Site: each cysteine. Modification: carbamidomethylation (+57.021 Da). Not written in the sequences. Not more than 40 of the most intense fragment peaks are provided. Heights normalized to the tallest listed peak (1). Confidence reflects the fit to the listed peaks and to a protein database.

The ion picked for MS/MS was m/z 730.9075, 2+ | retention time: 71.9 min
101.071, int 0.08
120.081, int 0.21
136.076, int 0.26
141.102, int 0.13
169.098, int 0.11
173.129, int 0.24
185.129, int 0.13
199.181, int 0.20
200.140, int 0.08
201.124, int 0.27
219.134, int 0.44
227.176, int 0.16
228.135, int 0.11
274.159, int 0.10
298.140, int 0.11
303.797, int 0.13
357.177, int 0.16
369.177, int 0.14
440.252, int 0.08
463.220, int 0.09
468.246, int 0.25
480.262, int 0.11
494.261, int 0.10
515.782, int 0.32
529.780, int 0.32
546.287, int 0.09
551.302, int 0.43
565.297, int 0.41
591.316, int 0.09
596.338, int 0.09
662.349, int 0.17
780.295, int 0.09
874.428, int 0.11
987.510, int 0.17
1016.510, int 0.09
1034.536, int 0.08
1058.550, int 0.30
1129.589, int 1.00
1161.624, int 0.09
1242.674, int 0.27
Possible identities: {"APAEVKDYLAAIIS": "98%"}
PTMs: none
Mass error: +5.6 ppm
Share of listed intensity explained: 66%
Backbone bonds with an ion: 9 of 13
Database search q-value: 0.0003
Precursor neutral mass: 1459.800 Da
Cleavage: one end was not made by the enzyme
Residues whose order the peaks leave open: A1-P2, A3-E4, D7-Y8, I13-S14
Assigned peaks:
1129.589  b11
219.134  y2
565.297  b11 2+
529.780  b10 2+
1058.550  b10
201.124  y2-H2O
1242.674  b12
136.076  immonium Y
468.246  b5
199.181  int. II-CO
987.510  b9
227.176  int. II
369.177  b4
185.129  int. LA
141.102  a2
169.098  b2
298.140  int. PAE
874.428  b8
494.261  b9 2+
463.220  int. DYLA
596.338  b6
440.252  a5

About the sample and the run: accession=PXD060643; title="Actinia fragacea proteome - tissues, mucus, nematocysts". Taxon: Actinia fragacea. Sample details: extract: SDT buffer protein extract, trypsin digest. Proteins were proteolysed with trypsin. Instrument: Q Exactive HF (fragmentation by HCD).